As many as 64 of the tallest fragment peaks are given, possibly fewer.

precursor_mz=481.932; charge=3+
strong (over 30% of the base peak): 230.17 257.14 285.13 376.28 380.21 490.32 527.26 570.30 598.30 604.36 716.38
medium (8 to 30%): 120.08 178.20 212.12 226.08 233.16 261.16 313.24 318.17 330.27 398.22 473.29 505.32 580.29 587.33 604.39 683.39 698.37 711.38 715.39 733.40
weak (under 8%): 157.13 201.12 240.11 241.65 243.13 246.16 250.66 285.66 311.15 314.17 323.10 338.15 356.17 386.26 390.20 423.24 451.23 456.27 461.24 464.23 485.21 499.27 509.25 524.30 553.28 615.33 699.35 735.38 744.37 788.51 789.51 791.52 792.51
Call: HFLEAIENNK(+229.16), 0.99
PTMs: a TMT 6/10/11-plex tag on K10 | Theoretical neutral mass: 1442.7721 Da | Bond coverage: 8 of 9 | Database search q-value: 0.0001 | Source protein: Zinc finger CCCH domain-containing protein 15 (Zc3h15, Q3TIV5) | Species: Mus musculus | Neutral mass: 1442.774 Da | Residues the ladder does not order: H1-F2
Explained peaks: immonium F (120.08), tag ion (230.17), internal FL-28 (233.16), internal LE (243.13), a(2) (257.14), internal FL (261.16), b(2) (285.13), internal LEA (314.17), y(1) (376.28), b(3)-18 (380.21), internal FLE (390.20), b(3) (398.22), internal FLEA (461.24), y(2)-17 (473.29), y(2) (490.32), a(4) (499.27), b(4)-18 (509.25), b(4) (527.26), a(5) (570.30), b(5)-18 (580.29), y(3)-17 (587.33), b(5) (598.30), y(3) (604.36), a(6) (683.39), b(6) (711.38), y(4)-18 (715.39), y(4)-17 (716.38), y(4) (733.40)

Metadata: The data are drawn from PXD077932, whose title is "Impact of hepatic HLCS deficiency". Species sampled: Mus musculus. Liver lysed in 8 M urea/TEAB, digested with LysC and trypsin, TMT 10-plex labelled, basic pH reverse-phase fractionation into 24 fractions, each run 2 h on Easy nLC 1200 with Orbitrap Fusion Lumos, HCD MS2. Conditions of this sample: run type: fraction series; material: liver; genotype: Hlcs floxed; time: 24 h fasted; tmt mix: eGFP-injected control and iCre-injected Hlcs liver knockout; fraction: 16. The enzyme used for digestion was trypsin. These are HCD spectra acquired on Orbitrap Fusion Lumos.